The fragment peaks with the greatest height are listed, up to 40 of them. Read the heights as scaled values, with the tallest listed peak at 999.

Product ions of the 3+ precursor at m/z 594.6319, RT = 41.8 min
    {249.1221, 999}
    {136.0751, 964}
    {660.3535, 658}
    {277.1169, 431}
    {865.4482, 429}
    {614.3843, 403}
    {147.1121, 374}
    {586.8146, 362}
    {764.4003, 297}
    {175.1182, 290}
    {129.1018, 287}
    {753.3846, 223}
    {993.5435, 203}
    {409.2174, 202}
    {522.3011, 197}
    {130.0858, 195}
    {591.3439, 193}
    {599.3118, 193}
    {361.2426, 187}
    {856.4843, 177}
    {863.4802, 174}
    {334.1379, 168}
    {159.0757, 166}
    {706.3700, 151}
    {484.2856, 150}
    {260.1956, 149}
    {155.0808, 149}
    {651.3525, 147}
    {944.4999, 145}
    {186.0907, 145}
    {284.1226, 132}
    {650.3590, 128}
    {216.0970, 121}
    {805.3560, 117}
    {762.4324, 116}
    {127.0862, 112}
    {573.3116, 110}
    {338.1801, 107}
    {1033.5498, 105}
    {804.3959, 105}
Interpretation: FEGEPTQHNQPGVTLK (confidence 0.99)
PTMs: none | Theoretical neutral mass: 1780.8744 Da | Precursor error: -0.3 ppm | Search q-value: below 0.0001 | Protein: NFKB repressing factor (NKRF, A0A671X553) | Position in protein: 67-82 | Precursor neutral mass: 1780.874 Da | Residues the ladder does not order: F1-E2, P5-Q7, N9-Q10, P11-V13
Fragment assignments:
| m/z | ion |
|---|---|
| 127.0862 | internal PG-CO |
| 129.1018 | y1-H2O |
| 130.0858 | y1-NH3 |
| 147.1121 | y1 |
| 155.0808 | internal PG |
| 249.1221 | a2 |
| 260.1956 | y2 |
| 277.1169 | b2 |
| 284.1226 | internal GEP |
| 334.1379 | b3 |
| 361.2426 | y3 |
| 614.3843 | y6 |
| 651.3525 | y12-H2O++ |
| 660.3535 | y12++ |
| 753.3846 | y14++ |
| 856.4843 | y8 |
| 993.5435 | y9 |
Looks chimeric with: RVLDDLTTTR [z=2] - y1 175.1182, b4 484.2856, y5 591.3439, b5 599.3118, y6 706.3700, y9 1033.5498

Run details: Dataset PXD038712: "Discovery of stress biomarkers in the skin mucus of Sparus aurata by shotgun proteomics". Origin (species): Sparus aurata. The peptides result from digestion with trypsin. MS/MS acquired on Q Exactive.